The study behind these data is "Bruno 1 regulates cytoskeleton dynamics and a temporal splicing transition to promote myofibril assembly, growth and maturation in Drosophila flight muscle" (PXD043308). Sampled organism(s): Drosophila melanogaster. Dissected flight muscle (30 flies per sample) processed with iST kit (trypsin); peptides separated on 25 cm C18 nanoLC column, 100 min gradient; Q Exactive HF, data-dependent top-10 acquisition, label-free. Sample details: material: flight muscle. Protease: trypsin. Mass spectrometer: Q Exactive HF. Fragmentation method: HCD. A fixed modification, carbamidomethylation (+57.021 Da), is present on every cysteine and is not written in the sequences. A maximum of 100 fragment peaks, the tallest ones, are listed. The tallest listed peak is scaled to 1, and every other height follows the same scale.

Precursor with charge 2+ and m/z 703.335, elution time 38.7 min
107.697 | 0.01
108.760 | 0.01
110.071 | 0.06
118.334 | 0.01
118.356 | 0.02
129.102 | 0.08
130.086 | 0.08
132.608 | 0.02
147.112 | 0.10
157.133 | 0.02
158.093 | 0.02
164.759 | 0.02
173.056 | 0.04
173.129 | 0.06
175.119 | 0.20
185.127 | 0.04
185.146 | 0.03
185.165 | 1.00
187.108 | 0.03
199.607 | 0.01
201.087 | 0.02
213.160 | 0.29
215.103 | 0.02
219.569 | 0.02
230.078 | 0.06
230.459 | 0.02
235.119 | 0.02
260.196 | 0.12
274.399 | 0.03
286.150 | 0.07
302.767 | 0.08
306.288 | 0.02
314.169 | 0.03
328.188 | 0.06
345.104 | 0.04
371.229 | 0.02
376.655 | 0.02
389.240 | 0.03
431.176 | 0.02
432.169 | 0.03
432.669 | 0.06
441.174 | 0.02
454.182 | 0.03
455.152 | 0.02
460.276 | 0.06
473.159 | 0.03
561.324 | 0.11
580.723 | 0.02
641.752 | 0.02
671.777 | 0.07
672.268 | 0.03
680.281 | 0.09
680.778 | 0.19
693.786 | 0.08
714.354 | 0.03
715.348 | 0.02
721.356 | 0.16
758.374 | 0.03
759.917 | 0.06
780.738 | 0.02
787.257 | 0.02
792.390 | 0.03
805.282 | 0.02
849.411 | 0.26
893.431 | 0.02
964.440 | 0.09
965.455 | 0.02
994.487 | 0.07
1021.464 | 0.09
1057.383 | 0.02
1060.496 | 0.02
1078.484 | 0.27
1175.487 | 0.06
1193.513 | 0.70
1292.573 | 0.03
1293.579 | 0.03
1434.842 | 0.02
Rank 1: IVDGGDGACTAELK
Posterior probability: 0.99
Modifications: only the fixed ones; Monoisotopic mass: 1404.6555 Da; Bonds covered: 13 of 13; Observed mass: 1404.655 Da; Stretches of unproven order: none
Ions assigned: [(147.112, "y1"), (260.196, "y2"), (389.240, "y3"), (460.276, "y4"), (561.324, "y5"), (721.356, "y6"), (792.390, "y7"), (849.411, "y8"), (964.440, "y9"), (1021.464, "y10"), (1078.484, "y11"), (1193.513, "y12"), (1292.573, "y13"), (213.160, "b2"), (328.188, "b3"), (129.102, "y1-18"), (130.086, "y1-17"), (371.229, "y3-18"), (1175.487, "y12-18"), (185.165, "a2"), (173.056, "int(DG)"), (187.108, "int(VD-28)"), (201.087, "int(AE)"), (215.103, "int(VD)"), (230.078, "int(DGG)"), (314.169, "int(AEL)"), (345.104, "int(DGGD)"), (1293.579, "y13 iso1")]